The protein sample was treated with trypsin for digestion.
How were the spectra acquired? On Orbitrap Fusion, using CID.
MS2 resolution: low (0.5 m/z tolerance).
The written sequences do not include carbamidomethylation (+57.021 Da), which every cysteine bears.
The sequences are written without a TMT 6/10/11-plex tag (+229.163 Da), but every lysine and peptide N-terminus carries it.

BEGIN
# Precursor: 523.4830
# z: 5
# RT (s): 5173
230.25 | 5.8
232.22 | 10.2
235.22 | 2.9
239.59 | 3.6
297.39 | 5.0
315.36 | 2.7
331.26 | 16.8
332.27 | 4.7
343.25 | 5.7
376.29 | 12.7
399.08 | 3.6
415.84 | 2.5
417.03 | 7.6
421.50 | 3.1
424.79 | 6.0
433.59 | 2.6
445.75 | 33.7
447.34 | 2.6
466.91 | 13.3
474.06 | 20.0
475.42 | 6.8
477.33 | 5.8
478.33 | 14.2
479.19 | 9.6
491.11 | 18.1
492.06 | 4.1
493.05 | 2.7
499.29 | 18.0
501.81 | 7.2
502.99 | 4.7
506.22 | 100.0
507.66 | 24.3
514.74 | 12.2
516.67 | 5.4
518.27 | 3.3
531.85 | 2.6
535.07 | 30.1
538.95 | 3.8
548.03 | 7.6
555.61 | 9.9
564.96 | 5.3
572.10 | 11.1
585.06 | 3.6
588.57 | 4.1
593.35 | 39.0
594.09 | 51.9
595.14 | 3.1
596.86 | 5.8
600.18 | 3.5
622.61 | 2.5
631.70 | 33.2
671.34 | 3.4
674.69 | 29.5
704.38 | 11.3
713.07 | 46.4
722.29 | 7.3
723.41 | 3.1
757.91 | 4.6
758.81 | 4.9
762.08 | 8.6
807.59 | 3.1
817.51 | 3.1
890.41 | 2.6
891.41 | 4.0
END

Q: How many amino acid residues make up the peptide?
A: It has 23 residues.

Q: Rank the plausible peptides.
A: RPAVGGVNPGHIHAADLEDFVGR
Match confidence: 95%

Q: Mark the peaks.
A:
ion	m/z
y2	232.22
y3	331.26
y4	478.33
b8^2	491.11
b15^3	555.61
y5	593.35
b16^3	594.09
b17^3	631.70
b18^3	674.69
y6-H2O	704.38
b19^3	713.07
y6	722.29
y6+i	723.41

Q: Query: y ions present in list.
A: y2, y3, y4, y5 and y6.

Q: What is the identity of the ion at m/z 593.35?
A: m/z 593.35 is y5: the last 5 residues (DFVGR), charge 1+.